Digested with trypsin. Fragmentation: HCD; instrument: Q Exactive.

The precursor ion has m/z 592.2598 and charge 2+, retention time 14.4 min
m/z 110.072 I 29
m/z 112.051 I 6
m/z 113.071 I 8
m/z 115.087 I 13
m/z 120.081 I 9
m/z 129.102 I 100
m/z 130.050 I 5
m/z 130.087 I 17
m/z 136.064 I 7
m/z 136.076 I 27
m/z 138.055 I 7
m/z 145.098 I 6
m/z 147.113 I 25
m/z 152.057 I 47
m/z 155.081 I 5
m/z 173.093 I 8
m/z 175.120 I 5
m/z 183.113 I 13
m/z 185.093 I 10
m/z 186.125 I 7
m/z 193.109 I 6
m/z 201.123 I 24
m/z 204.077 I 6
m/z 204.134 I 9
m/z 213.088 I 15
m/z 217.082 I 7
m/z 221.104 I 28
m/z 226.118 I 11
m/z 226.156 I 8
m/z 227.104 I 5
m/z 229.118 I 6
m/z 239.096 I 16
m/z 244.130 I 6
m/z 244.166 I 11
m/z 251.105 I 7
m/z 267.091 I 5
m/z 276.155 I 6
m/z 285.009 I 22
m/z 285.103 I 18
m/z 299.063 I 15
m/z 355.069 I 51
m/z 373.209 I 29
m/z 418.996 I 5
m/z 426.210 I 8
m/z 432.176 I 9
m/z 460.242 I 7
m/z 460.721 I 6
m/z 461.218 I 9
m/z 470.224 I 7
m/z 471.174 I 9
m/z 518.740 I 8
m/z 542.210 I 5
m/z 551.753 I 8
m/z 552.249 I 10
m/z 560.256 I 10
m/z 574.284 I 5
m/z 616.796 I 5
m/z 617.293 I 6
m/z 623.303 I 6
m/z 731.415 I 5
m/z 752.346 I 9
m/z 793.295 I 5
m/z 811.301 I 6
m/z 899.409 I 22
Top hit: M(ox)HFEYSPEK [99%]
Modifications: oxidation on M1
Molecular formula: C53H74N12O17S
Precursor mass error: +2.9 ppm
Explained intensity: 44%
Neutral mass: 1182.505 Da
Order not shown by the fragments: none
Ions assigned:
| m/z | ion |
|---|---|
| 110.072 | immonium H |
| 120.081 | immonium F |
| 129.102 | y1-H2O |
| 130.087 | y1-NH3 |
| 136.076 | immonium Y |
| 147.113 | y1 |
| 221.104 | b2-CH4SO |
| 267.091 | b2-H2O |
| 276.155 | y2 |
| 285.103 | b2 |
| 373.209 | y3 |
| 460.242 | y4 |
| 518.740 | y8(2+) |
| 560.256 | parent-CH4SO(2+) |
| 623.303 | y5 |
| 752.346 | y6 |
| 793.295 | b6-H2O |
| 811.301 | b6 |
| 899.409 | y7 |